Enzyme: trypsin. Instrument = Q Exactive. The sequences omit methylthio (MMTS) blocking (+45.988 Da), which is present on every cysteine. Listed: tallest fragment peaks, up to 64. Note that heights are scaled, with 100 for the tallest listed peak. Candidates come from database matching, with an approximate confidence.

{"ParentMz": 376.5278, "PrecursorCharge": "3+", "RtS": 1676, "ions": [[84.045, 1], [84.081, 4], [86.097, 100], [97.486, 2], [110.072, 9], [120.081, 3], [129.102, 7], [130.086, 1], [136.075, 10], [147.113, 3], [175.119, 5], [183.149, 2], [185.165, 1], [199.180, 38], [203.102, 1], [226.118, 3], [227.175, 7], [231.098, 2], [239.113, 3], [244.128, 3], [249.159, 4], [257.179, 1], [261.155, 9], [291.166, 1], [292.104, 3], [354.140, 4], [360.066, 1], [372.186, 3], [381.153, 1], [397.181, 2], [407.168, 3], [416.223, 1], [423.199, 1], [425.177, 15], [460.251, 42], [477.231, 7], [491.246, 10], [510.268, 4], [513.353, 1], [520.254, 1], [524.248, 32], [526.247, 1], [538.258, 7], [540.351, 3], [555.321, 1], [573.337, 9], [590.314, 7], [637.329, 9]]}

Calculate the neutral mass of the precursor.
1126.562 Da, which is the difference m/z − 1.00728 multiplied by 3.

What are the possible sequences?
#1 HTDAIVTENK - confident

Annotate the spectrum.
84.045: imm(E-H2O)
84.081: imm(K-NH3)
86.097: imm(L/I)
110.072: imm(H)
129.102: y(1)-H2O
130.086: y(1)-NH3
147.113: y(1)
203.102: internal TE-CO
231.098: internal TE
239.113: b(2)
244.128: y(2)-NH3
261.155: y(2)
354.140: b(3)
372.186: y(3)-H2O
397.181: a(4)
407.168: b(4)-H2O
425.177: b(4)
491.246: y(4)
510.268: a(5)
520.254: b(5)-H2O
538.258: b(5)
590.314: y(5)
637.329: b(6)